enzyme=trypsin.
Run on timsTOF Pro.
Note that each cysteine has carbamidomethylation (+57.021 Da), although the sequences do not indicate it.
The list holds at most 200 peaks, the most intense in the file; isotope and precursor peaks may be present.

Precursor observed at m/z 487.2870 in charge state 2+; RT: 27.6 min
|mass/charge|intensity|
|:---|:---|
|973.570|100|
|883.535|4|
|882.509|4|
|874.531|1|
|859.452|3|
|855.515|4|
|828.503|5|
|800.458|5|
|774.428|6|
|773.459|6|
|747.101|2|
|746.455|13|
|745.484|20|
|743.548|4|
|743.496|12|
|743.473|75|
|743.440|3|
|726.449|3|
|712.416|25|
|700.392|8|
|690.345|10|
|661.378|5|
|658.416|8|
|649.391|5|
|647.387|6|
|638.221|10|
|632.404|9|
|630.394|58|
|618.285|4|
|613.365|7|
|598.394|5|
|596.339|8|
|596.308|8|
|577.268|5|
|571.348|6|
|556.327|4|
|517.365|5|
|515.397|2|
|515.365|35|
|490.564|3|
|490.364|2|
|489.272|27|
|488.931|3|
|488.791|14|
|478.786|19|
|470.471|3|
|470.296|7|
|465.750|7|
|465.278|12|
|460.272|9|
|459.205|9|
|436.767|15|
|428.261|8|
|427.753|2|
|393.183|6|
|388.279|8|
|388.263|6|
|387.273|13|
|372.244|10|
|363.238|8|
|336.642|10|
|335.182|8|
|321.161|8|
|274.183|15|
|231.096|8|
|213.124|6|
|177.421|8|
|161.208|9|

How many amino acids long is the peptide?
The peptide has 8 residues.

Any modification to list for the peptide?
None.

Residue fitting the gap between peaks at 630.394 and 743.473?
The gap amounts to 113.079; the matching residue is leucine or isoleucine (L/I) at residue mass 113.084.

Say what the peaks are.
274.183 -> y2; 387.273 -> y3; 515.365 -> y4; 630.394 -> y5; 743.473 -> y6; 372.244 -> y6++; 436.767 -> y7++; 231.096 -> b2; 459.205 -> b4; 700.392 -> b6; 613.365 -> y5-NH3; 726.449 -> y6-NH3; 363.238 -> y6-H2O++; 427.753 -> y7-H2O++; 973.570 -> prec; 470.296 -> internal LDKI

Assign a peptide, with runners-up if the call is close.
- TELDKIVR, probability 99%